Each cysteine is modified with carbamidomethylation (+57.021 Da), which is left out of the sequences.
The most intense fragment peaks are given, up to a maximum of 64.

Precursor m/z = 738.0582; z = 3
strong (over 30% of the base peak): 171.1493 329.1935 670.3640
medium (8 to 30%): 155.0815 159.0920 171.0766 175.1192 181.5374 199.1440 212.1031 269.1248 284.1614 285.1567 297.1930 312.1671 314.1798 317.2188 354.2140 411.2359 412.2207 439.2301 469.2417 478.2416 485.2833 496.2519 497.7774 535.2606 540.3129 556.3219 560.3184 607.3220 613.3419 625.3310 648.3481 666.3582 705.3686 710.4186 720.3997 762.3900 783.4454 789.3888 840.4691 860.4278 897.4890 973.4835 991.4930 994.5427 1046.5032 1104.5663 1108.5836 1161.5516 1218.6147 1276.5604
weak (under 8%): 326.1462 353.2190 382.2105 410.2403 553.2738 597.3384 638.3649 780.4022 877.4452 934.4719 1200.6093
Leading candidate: GGLGGPGGLGGPGGLGGPGGLGGAGVPGR (very strong, 99%)
Mods: none | Calculated mass: 2211.1509 Da | Precursor error: +0.9 ppm | Intensity explained: 63% | Order not shown by the fragments: G1-G4, G5-P6, G25-V26, P27-G28
What each peak is:
175.1192,y1
329.1935,y3
485.2833,y5
556.3219,y6
613.3419,y7
670.3640,y8
783.4454,y9
840.4691,y10
897.4890,y11
994.5427,y12
497.7774,y12^2+
1108.5836,y14
285.1567,b4
439.2301,b6
496.2519,b7
553.2738,b8
666.3582,b9
780.4022,b11
877.4452,b12
934.4719,b13
991.4930,b14
1218.6147,b17
312.1671,y3-NH3
411.2359,y4-NH3
412.2207,y10-NH3^2+
478.2416,b7-H2O
535.2606,b8-H2O
648.3481,b9-H2O
705.3686,b10-H2O
762.3900,b11-H2O
973.4835,b14-H2O
1200.6093,b17-H2O
638.3649,a9
155.0815,internal GP
212.1031,internal GGP
269.1248,internal GGPG
382.2105,internal PGGLG

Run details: Sample organism: Mus musculus. Sample conditions: material: liver extracellular matrix scaffold; genotype: wild type (Mfap2+/+ littermate); treatment: carbon tetrachloride (CCl4) injection; time: 8 weeks of CCl4; extract: decellularized insoluble matrix, in-solution digest. Cleavage enzyme: trypsin. The spectra come from LTQ Orbitrap Elite, and fragmentation was by HCD.